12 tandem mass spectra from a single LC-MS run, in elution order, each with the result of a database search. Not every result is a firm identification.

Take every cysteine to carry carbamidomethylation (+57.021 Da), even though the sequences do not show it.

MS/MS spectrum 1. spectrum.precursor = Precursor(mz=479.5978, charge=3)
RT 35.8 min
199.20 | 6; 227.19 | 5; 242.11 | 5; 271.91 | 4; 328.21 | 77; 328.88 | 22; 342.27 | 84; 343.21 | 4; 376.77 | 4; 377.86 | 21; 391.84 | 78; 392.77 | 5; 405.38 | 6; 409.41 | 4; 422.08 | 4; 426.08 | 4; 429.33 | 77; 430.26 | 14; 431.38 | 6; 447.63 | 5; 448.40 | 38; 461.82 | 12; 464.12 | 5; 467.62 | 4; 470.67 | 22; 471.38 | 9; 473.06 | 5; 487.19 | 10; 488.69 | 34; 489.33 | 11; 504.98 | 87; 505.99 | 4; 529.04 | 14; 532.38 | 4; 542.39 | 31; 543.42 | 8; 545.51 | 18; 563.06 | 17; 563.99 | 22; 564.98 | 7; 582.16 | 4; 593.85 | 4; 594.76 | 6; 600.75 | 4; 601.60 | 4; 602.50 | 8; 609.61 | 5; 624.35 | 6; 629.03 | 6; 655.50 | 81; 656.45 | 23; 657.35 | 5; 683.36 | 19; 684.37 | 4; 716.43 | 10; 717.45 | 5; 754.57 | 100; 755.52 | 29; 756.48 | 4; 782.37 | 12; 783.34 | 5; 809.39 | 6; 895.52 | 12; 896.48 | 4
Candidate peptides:
  AHM[Oxidation]MPVVLLPQGK	45%
  AHMM[Oxidation]PVVLLPQGK	45%
The peaks do not settle the modification site.
Observed mass: 1435.772 Da
Assignments (top candidate):
y7 754.57
b9^2 504.98
b6^2 342.27
y6 655.50
b7^2 391.84
y4 429.33
a3 or y6^2 328.21
b8^2 448.40
y5 542.39
y7 M+1 755.52
y6 M+1 656.45
y7^2 377.86
b6 683.36
y4 M+1 430.26
b7 782.37
b8 895.52
b4 487.19
y5 M+1 543.42
b7 M+1 783.34
b6 M+1 684.37
b8 M+1 896.48

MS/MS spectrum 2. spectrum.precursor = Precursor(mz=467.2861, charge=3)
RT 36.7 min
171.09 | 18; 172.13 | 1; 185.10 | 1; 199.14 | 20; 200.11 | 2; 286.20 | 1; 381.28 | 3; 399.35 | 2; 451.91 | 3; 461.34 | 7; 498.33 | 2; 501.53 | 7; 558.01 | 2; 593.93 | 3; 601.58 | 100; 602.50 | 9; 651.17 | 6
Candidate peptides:
  VVSIVGARPQFVK	90%
Observed mass: 1398.836 Da | Stretches of unproven order: G6-K13
Assignments:
y11^2 601.58
b2 199.14
a2 171.09
parent-H2O^3 461.34
y9^2 501.53
y12^2 651.17
y8^2 451.91
b4-H2O 381.28
y10^2 558.01
b5 498.33
b4 399.35
b3 286.20

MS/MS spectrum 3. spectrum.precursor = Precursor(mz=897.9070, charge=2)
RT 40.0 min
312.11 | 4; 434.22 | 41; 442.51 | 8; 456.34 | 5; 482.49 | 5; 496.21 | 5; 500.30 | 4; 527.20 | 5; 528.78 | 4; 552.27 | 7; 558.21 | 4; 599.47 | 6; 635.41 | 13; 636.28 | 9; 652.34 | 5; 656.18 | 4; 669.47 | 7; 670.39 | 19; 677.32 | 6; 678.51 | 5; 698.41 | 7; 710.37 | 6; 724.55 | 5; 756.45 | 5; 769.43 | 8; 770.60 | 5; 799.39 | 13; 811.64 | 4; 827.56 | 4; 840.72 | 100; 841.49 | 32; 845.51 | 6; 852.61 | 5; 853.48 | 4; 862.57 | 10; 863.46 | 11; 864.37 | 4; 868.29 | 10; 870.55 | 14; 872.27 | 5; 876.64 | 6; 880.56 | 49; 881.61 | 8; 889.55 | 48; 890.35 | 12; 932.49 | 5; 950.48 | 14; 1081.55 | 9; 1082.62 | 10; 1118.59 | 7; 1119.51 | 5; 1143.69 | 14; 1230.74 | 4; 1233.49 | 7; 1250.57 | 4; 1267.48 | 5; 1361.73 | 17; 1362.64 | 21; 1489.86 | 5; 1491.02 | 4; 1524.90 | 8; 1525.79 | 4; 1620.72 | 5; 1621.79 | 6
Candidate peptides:
  DRGLSGQMSWNEGAMR	99%
Organism: Cutibacterium granulosum | Observed mass: 1793.799 Da | Stretches of unproven order: R2-Q7, N11-E12, G13-A14
Assignments:
y15^2 840.72
y4 434.22
b12 1361.73
y8 950.48
y7 863.46
y9 1081.55
b10 1118.59
b8 845.51
b14 1489.86
b15 1620.72
b10 M+1 1119.51
b14 M+1 1491.02
b3-NH3 312.11
y7 M+1 864.37
b8-H2O 827.56

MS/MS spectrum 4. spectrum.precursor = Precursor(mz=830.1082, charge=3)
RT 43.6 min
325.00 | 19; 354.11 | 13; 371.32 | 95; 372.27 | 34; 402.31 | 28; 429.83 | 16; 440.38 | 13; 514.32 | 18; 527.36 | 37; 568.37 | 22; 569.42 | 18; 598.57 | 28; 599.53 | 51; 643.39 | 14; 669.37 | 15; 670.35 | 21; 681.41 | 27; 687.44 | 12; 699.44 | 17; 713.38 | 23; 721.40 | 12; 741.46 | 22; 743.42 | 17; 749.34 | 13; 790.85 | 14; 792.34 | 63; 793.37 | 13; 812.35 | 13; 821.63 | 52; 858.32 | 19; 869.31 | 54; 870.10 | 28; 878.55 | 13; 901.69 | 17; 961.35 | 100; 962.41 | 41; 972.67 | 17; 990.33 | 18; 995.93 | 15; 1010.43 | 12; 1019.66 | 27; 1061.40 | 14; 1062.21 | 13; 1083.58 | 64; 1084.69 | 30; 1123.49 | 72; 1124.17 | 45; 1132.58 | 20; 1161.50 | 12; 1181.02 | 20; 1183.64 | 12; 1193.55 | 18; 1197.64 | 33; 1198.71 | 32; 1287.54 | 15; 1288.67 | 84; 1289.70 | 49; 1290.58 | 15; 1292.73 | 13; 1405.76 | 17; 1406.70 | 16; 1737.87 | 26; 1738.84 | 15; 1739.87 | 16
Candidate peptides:
  KDPQVPLVVSEVNPEDVNERPK	90%
Organism: Cutibacterium granulosum | Observed mass: 2487.303 Da | Stretches of unproven order: D2-Q4, P6-S10, E11-V12, P14-V17, N18-K22
Assignments:
y17^2 961.35
y20^2 or b20^2 1123.49
y9 1083.58
y10^2 599.53
y10 1197.64
y9 M+1 1084.69
y12^2 713.38
b5 568.37
y21^2 1181.02
b13 1405.76
b13 M+1 1406.70
y5 643.39
y20^3 or b20^3 749.34
y18^2 1010.43

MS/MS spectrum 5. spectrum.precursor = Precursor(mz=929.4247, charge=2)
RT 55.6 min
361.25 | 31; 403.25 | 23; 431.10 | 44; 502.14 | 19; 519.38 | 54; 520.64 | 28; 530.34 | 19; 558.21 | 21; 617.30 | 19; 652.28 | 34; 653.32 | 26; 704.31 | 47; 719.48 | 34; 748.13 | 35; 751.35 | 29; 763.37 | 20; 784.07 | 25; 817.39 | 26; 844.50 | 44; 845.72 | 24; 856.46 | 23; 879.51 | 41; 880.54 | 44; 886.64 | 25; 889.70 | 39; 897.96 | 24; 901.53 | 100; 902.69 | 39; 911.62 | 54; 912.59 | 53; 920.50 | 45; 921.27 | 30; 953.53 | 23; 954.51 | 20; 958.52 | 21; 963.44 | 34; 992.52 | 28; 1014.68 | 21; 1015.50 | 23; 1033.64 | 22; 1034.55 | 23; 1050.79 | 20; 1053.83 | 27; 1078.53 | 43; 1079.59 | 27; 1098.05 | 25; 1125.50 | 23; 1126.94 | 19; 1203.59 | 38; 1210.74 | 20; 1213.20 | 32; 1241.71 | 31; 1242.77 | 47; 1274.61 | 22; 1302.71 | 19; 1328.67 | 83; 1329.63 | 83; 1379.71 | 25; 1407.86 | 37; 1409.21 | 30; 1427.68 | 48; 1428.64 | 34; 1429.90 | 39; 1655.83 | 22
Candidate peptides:
  FPGEVSYDEDSITVDGK	90%
Organism: Cutibacterium granulosum | Observed mass: 1856.835 Da | Stretches of unproven order: F1-E4, E9-D10, S11-I12, T13-K17
Assignments:
y12 1328.67
y12 M+1 1329.63
y5 519.38
y13 1427.68
parent-H2O^2 920.50
b4 431.10
y10 1078.53
y7 719.48
y13 M+1 1428.64
y9 963.44
y11 1241.71
y10 M+1 1079.59
y8-NH3 817.39
a4 403.25
b6 617.30
y5-NH3 or a5 502.14
b5 530.34

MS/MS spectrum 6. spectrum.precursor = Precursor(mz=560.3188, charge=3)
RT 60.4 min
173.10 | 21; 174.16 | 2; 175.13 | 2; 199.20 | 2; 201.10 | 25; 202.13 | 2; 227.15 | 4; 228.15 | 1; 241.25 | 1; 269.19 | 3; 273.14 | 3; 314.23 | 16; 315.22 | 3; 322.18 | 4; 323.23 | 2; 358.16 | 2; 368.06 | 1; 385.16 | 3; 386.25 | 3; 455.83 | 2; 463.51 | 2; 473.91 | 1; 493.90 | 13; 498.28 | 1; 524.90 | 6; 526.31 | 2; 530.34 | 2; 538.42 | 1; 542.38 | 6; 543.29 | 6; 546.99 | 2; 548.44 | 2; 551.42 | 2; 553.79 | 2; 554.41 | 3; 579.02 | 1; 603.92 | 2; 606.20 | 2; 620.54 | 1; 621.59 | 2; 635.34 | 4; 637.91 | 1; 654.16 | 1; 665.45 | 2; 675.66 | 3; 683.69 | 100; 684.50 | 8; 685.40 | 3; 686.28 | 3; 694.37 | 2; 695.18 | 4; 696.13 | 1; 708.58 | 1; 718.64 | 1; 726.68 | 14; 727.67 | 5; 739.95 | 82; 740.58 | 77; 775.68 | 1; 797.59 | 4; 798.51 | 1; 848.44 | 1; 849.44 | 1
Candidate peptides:
  SILPLSSVIDDVHGVK	90%
Organism: Cutibacterium granulosum | Observed mass: 1677.935 Da | Stretches of unproven order: S1-I2, P4-V8, D10-K16
Assignments:
y13^2 683.69
y14^2 739.95
b2 201.10
a2 173.10
b3 314.23
y14^3 493.90
b8 797.59
b9^2 455.83
b8 M+1 798.51

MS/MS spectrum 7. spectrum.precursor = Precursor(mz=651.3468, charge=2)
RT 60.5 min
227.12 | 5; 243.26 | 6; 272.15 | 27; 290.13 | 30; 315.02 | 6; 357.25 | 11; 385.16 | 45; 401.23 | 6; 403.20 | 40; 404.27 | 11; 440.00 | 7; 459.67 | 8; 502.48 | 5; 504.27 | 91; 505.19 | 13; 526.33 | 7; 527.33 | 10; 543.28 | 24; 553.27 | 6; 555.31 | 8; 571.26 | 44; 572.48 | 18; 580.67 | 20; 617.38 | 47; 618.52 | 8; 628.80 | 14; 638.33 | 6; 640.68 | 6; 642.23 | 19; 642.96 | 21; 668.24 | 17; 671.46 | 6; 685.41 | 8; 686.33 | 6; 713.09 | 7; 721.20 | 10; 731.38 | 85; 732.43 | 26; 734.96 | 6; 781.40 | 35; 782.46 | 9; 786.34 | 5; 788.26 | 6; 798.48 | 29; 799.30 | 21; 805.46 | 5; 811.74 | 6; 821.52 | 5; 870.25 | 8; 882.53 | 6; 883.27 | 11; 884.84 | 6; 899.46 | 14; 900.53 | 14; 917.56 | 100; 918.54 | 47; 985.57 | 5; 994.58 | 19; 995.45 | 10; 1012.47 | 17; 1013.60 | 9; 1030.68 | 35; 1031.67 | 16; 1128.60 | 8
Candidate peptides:
  AAELWNLTIDR	99%
Observed mass: 1300.679 Da | Stretches of unproven order: A1-E3, D10-R11
Assignments:
y7 917.56
y4 504.27
y6 731.38
y7 M+1 918.54
y5 617.38
b4 385.16
b5 571.26
y3 403.20
b7-NH3 781.40
y8 1030.68
y2 290.13
b7 798.48
b3 272.15
y6 M+1 732.43
a5 543.28
parent-H2O^2 642.23
b9-H2O 994.58
b6-NH3 668.24
b9 1012.47
y8 M+1 1031.67
b8 899.46
y4 M+1 505.19
a4 357.25
y3 M+1 404.27
b9-H2O M+1 995.45
b7-NH3 M+1 782.46
b9 M+1 1013.60
b6 685.41
y5 M+1 618.52
b8-NH3 882.53
b5-H2O 553.27

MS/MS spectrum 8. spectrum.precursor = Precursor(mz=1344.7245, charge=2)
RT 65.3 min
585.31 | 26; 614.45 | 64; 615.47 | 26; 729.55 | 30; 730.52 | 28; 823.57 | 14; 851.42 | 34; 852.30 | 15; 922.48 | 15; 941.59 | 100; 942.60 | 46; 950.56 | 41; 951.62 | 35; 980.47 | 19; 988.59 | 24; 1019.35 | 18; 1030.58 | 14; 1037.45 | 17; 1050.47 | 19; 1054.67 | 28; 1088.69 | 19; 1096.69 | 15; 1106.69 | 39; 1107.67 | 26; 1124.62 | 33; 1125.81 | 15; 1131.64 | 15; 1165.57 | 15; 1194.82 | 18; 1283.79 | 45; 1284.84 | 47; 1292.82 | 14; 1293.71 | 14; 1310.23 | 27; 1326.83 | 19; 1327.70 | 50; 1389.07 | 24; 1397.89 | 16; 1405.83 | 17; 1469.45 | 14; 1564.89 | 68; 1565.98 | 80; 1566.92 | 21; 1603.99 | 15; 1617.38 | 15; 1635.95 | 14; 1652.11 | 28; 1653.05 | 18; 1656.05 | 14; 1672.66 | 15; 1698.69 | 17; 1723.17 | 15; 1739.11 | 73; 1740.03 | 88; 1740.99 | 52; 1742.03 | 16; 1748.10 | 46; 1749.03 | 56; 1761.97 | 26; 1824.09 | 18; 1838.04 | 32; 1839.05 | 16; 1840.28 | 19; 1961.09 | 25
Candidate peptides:
  SLEIGVDHVSSPAITQLPDDVLVQR	90%
Organism: Cutibacterium granulosum | Observed mass: 2687.434 Da | Stretches of unproven order: S1-H8, P12-A13, T15-Q16, P18-D19, V21-R25
Assignments:
y8 941.59
y16 M+1 1740.03
y14 M+1 1565.98
y16 1739.11
y14 1564.89
y5 614.45
b17 M+1 1749.03
y8 M+1 942.60
b17 1748.10
y11 1283.79
b9 950.56
b11-H2O 1106.69
b8 851.42
b11 1124.62
y17 1838.04
y6 729.55
y9 1054.67
y15 1652.11
b11-H2O M+1 1107.67
y5 M+1 615.47
y15 M+1 1653.05
b14 1405.83
b10 1037.45
y17 M+1 1839.05
b8 M+1 852.30
a9 922.48
a11 1096.69
b11 M+1 1125.81
a8 823.57
b13 1292.82

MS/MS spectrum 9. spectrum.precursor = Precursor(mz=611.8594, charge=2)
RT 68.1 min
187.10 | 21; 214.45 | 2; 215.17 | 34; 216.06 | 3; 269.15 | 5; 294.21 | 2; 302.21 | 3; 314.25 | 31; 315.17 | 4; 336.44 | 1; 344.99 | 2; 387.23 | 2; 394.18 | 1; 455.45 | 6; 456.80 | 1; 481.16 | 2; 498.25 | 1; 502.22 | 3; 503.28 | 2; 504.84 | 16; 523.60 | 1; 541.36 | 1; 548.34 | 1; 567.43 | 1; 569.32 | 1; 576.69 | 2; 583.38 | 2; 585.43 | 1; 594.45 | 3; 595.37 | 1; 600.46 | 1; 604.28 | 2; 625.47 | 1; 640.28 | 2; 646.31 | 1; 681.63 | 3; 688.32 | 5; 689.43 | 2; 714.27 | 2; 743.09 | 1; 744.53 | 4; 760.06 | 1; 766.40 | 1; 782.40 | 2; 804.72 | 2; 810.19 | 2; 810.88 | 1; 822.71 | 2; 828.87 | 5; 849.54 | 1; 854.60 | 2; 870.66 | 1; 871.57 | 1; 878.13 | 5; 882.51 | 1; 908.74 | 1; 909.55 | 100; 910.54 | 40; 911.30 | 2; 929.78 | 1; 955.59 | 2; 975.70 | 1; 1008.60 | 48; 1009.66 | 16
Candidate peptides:
  TIVPLELYFK	90%
Organism: Cutibacterium granulosum | Observed mass: 1221.704 Da | Stretches of unproven order: T1-I2, P4-K10
Assignments:
y7 909.55
y8 1008.60
y7 M+1 910.54
b2 215.17
b3 314.25
a2 187.10
y8^2 504.84
y8 M+1 1009.66
y7^2 455.45

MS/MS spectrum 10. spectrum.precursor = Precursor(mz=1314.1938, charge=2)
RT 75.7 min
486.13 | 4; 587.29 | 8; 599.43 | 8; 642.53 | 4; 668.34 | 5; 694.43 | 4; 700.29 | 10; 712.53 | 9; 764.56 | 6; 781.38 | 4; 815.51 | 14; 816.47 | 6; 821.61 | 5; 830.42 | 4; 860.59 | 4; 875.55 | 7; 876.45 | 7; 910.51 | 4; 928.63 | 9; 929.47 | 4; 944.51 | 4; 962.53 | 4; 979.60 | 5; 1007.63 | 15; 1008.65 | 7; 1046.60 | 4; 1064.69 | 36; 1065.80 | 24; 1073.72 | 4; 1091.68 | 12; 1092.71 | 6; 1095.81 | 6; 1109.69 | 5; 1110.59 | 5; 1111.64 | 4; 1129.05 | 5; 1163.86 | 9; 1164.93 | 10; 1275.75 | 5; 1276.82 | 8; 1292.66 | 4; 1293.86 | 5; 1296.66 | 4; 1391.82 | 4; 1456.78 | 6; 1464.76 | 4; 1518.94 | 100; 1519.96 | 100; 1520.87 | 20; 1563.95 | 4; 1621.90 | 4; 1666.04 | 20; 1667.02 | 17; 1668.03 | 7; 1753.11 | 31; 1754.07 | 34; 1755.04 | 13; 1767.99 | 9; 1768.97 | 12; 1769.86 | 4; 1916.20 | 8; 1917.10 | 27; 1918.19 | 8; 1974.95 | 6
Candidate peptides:
  LGAELDLYSFPEEVGPGLVLFHPK	90%
Organism: Cutibacterium granulosum | Observed mass: 2626.373 Da | Stretches of unproven order: L1-D6, P11-E13, P16-K24
Assignments:
y14 1518.94
y14 M+1 1519.96
y10 1064.69
y16 M+1 1754.07
y16 1753.11
y10 M+1 1065.80
y15 1666.04
y15 M+1 1667.02
y9 1007.63
b10-H2O 1091.68
b7 712.53
y11 1163.86
b6 599.43
y17 1916.20
y9 M+1 1008.65
b8 875.55
b10-H2O M+1 1092.71
b10 1109.69
y12-NH3 1275.75
b9 962.53
b9-H2O 944.51
b7-H2O 694.43
b14 1563.95
b13 1464.76

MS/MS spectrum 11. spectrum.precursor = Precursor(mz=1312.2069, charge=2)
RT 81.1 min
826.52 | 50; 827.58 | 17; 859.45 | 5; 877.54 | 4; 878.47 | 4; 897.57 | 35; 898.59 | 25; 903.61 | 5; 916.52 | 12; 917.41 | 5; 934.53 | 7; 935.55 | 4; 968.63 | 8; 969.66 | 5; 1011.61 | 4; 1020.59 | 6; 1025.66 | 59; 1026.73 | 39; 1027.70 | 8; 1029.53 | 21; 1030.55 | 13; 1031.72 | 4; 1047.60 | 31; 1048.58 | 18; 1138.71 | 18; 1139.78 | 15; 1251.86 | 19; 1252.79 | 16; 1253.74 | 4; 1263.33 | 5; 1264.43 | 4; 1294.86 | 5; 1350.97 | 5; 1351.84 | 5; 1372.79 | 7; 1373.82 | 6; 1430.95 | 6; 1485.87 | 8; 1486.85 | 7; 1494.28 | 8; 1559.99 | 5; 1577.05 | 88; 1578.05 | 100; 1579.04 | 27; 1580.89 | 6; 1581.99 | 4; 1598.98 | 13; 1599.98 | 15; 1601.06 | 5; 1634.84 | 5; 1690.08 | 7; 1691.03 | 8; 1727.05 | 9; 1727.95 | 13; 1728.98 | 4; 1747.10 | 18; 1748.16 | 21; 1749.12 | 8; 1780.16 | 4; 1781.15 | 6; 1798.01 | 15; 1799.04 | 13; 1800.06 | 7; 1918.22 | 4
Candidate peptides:
  SFDLEDGLGLPEVLIGAAPLEQALR	90%
Organism: Cutibacterium granulosum | Observed mass: 2622.399 Da | Stretches of unproven order: S1-L8, P11-E12, P19-R25
Assignments:
y15 M+1 1578.05
y15 1577.05
y10 1025.66
y7 826.52
y10 M+1 1026.73
y8 897.57
b10 1047.60
y8 M+1 898.59
y17 M+1 1748.16
b10-H2O 1029.53
y12 1251.86
b10 M+1 1048.58
y17 1747.10
y11 1138.71
y7 M+1 827.58
y12 M+1 1252.79
b15 M+1 1599.98
b18 1798.01
y11 M+1 1139.78
b18 M+1 1799.04
b15 1598.98
b10-H2O M+1 1030.55
b9-H2O 916.52
b17 1727.05
b14 1485.87
y9 968.63
y16 M+1 1691.03
b14 M+1 1486.85
b13 1372.79
y16 1690.08
b9 934.53
b13 M+1 1373.82
b15-H2O 1580.89
b9-H2O M+1 917.41
b8-H2O 859.45
y9 M+1 969.66
y15-NH3 1559.99
y13 1350.97
y13 M+1 1351.84
b9 M+1 935.55
b15-H2O M+1 1581.99
b8 877.54

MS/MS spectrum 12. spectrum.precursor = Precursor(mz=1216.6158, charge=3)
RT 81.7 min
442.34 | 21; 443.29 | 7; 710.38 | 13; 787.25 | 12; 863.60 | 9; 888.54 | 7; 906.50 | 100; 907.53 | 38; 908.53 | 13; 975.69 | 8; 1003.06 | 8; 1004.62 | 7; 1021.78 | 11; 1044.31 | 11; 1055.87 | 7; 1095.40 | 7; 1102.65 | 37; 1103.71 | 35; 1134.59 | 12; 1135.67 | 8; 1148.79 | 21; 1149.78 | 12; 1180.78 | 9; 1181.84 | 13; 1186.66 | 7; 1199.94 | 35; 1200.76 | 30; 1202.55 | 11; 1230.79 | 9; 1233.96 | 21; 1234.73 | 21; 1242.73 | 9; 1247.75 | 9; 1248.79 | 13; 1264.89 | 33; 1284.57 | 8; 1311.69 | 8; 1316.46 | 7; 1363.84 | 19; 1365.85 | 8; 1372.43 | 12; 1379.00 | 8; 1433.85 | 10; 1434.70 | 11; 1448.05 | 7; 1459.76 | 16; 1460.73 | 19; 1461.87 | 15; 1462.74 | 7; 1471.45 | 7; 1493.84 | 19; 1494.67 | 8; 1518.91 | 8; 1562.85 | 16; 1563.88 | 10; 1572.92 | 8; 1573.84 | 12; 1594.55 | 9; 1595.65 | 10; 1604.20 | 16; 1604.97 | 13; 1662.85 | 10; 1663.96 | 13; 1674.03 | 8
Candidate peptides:
  SQVTETFLDLLDAEVESVVINDQPVPVEYDGAR	90%
Observed mass: 3646.826 Da | Stretches of unproven order: S1-L10, D12-A13, V15-V19, N21-Q23, P24-V27, E28-R33
Assignments:
y8 or b8 906.50
y10 1102.65
b23-H2O^2 1264.89
b14 1562.85
y13 1459.76
y6 710.38
y23-H2O^2 1248.79
b10 1134.59
y14^2 787.25
b13 M+1 1434.70
b13 1433.85
b14 M+1 1563.88
b11 1247.75
y11 or b11-NH3 1230.79
y14 1572.92
b10 M+1 1135.67
b20^2 1095.40
b9-NH3 1004.62

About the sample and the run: Origin (species): Cutibacterium granulosum DSM 20700. Digestion: trypsin. Instrument used: Orbitrap Fusion Lumos. Fragmentation used: CID. Expect fragment mass errors of up to 0.5 m/z.